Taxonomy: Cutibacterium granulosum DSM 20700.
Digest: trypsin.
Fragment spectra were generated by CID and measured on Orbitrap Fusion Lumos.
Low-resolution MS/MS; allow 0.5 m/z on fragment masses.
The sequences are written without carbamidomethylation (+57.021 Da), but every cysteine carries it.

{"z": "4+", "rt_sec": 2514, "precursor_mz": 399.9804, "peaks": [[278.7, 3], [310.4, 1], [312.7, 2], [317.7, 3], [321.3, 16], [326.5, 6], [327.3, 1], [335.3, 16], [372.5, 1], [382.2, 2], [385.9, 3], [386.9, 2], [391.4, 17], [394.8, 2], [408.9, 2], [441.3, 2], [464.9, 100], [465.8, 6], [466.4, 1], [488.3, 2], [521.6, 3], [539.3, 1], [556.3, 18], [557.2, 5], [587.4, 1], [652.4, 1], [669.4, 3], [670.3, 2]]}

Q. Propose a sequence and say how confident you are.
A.
* LRGNDLFGHVTLVR, secure, 99%

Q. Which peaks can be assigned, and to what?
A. b5++ = 278.7, b6++ = 335.3, y7-H2O++ = 382.2, y7++ = 391.4, b7++ = 408.9, y8++ = 464.9, y9++ = 521.6, b5+ = 556.3, b5+ isotope = 557.2, b6+ = 669.4, b6+ isotope = 670.3

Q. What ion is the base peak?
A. m/z 464.9 corresponds to y8++, i.e. the last 8 residues (FGHVTLVR), charge 2+.